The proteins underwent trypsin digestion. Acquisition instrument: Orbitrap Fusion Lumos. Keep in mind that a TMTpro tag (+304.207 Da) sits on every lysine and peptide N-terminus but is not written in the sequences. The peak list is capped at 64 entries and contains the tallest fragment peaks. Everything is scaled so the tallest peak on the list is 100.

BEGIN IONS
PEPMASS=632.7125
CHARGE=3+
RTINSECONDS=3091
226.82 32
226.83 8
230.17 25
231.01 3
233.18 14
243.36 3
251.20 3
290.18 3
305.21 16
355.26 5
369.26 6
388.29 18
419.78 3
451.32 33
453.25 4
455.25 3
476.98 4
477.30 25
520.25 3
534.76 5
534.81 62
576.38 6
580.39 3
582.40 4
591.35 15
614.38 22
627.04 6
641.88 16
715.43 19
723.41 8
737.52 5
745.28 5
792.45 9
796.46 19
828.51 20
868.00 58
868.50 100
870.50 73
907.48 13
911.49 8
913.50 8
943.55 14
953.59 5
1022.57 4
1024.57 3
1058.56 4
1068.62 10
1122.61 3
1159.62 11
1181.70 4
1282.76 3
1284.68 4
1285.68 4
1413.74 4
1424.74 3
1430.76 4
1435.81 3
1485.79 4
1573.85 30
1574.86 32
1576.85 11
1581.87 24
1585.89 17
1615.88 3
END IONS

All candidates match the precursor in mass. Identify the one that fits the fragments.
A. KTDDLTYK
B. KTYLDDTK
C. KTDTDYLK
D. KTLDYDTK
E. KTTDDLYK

Answer: A
A count of matched b and y ions gives 19 for A, 7 for B, 10 for C, 7 for D and 10 for E.

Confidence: 0.99
Ions assigned:
intact tag: 305.21
b1(2+): 369.26
b2(2+): 419.78
y1: 451.32
b3(2+): 477.30
b4(2+): 534.81
b5(2+): 591.35
y2: 614.38
prec-NH3(3+): 627.04
b6(2+): 641.88
y3: 715.43
b7(2+): 723.41
b1: 737.52
y4: 828.51
y5: 943.55
b3: 953.59
y6: 1058.56
b4: 1068.62
y7: 1159.62
b5: 1181.70
b6: 1282.76